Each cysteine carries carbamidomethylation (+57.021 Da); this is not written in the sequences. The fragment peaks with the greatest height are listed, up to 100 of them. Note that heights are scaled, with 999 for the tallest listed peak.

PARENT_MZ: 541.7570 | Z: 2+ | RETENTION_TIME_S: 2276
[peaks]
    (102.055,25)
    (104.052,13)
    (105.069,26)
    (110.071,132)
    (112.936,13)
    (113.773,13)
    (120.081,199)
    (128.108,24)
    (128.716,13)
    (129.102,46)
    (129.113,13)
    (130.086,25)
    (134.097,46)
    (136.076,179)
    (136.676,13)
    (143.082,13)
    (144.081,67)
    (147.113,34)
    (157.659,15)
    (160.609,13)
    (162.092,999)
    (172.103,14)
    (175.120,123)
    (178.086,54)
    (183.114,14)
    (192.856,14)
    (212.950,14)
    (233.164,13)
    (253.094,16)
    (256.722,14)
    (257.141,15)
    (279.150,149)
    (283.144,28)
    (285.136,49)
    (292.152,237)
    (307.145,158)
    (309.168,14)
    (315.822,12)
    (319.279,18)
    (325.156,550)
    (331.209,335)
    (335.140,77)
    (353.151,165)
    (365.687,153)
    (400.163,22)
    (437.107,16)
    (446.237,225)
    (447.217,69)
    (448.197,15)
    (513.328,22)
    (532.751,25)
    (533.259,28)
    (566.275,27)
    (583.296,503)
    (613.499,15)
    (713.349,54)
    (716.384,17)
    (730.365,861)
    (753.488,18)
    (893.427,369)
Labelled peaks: y1 +R at 175.120; y3 +GV at 331.209; y4 +D at 446.237; y5 +H at 583.296; y5²⁺ at 292.152; y6 +F at 730.365; y6²⁺ at 365.687; y7 +Y at 893.427; y7²⁺ at 447.217; b2 +[+42.0106]-FY at 353.151; y5-NH3 at 566.275; y5-H2O²⁺ at 283.144; b2-H2O at 335.140; a1 at 162.092; a2 at 325.156; precursor-H2O²⁺ at 532.751; internal HD at 253.094; internal FH-CO at 257.141; internal FH at 285.136; internal FHD at 400.163; internal YFH at 448.197; imm(H) at 110.071; imm(F) at 120.081; imm(R) at 129.113; imm(Y) at 136.076
Candidate: [+42.0106]-FYFHDGVR (0.99)
Theoretical neutral mass: 1081.4981 Da; Precursor mass error: +1.2 ppm; Share of listed intensity explained: 84%; Bond coverage: 6 of 7; Source protein: Importin-5 (IPO5, O00410); Organism: Homo sapiens; Order not fixed by the main ion series: G6-V7

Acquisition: Biological source: Homo sapiens. Proteins were cut into peptides with trypsin. Ion dissociation was performed by HCD.